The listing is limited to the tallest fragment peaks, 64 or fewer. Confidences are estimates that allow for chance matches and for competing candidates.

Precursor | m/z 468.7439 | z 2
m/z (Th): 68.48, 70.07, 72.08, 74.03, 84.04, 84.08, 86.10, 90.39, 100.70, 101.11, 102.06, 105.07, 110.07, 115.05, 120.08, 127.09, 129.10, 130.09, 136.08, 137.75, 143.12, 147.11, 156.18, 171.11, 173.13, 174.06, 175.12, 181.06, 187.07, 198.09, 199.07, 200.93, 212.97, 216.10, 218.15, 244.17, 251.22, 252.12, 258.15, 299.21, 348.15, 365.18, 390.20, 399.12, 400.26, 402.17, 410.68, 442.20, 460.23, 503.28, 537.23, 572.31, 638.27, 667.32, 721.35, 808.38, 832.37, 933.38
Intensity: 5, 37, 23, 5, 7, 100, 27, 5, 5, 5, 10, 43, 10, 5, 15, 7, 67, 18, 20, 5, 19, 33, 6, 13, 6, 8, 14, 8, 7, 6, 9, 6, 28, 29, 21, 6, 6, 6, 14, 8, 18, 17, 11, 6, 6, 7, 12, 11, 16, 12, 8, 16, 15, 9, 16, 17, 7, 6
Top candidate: KGITGDW(diox)K
How sure: 90%
Modified residues: dioxidation on W7
Chemical formula: C41H65N11O14
Theoretical neutral mass: 935.4712 Da
Mass error: +2.1 ppm
Explained intensity: 42%
Protein's organism: Bos taurus
Measured neutral mass: 935.473 Da
Residues the ladder does not order: G2-I3, G5-D6
Assigned peaks: {"Imm-K-17": 84.08, "Imm-L/I": 86.10, "a1": 101.11, "y1-18": 129.10, "y1-17": 130.09, "y1": 147.11, "b3": 299.21, "y2-17": 348.15, "y2": 365.18, "b4": 400.26, "parent-17^2+": 460.23, "y4": 537.23, "b6": 572.31, "y5": 638.27, "y7": 808.38}

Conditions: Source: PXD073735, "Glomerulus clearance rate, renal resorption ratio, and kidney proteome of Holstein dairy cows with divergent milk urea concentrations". The sample comes from Bos taurus. Sample details: strain: German Holstein; material: kidney cortex and medulla; medium: total mixed ration, 15% crude protein. Protein cleavage by trypsin. Spectra were acquired on Q Exactive HF.